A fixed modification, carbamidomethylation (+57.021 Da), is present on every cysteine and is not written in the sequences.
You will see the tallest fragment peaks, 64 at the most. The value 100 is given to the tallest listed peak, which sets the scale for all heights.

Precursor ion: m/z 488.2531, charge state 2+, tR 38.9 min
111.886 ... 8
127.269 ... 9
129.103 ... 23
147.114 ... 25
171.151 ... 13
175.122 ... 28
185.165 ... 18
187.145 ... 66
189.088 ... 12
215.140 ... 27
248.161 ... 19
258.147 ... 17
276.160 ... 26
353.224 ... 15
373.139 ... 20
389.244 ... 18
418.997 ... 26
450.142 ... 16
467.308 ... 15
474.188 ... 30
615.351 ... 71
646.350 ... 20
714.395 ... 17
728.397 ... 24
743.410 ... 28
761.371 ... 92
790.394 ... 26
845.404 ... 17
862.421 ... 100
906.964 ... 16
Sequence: LTDEQIEK - 99%
Chemical formula: C41H70N10O17
Monoisotopic mass: 974.4920 Da
Precursor mass error: -0.4 ppm
Share of listed intensity explained: 57%
Backbone bonds with an ion: 6 of 7
From protein: Ribosome biogenesis protein BOP1 homolog (Y48B6A.1, Q9U2A9)
Protein positions: 122-129
Protein's organism: Caenorhabditis elegans
Neutral mass: 974.492 Da
Residues whose order the peaks leave open: E4-Q5
Peak labels:
111.886 ... 8 (unknown)
127.269 ... 9 (unknown)
129.103 ... 23 (y1-H2O+)
147.114 ... 25 (y1+)
171.151 ... 13 (unknown)
175.122 ... 28 (unknown)
185.165 ... 18 (unknown)
187.145 ... 66 (a2+)
189.088 ... 12 (unknown)
215.140 ... 27 (b2+)
248.161 ... 19 (unknown)
258.147 ... 17 (y2-H2O+)
276.160 ... 26 (y2+)
353.224 ... 15 (unknown)
373.139 ... 20 (DEQ internal)
389.244 ... 18 (y3+)
418.997 ... 26 (unknown)
450.142 ... 16 (unknown)
467.308 ... 15 (unknown)
474.188 ... 30 (TDEQ internal)
615.351 ... 71 (unknown)
646.350 ... 20 (y5+)
714.395 ... 17 (unknown)
728.397 ... 24 (unknown)
743.410 ... 28 (unknown)
761.371 ... 92 (y6+)
790.394 ... 26 (unknown)
845.404 ... 17 (y7-NH3+)
862.421 ... 100 (y7+)
906.964 ... 16 (unknown)

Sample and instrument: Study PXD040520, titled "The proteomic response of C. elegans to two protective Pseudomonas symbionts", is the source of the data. Biological source: Caenorhabditis elegans. The sample: material: whole body; genotype: wild type; treatment: Pseudomonas lurida MYb11; time: 12 h post L4 (young adult); medium: peptone-free medium plates. Enzyme used for proteolysis: trypsin. The peptide ions were fragmented by HCD; the mass spectrometer was Orbitrap Fusion Lumos.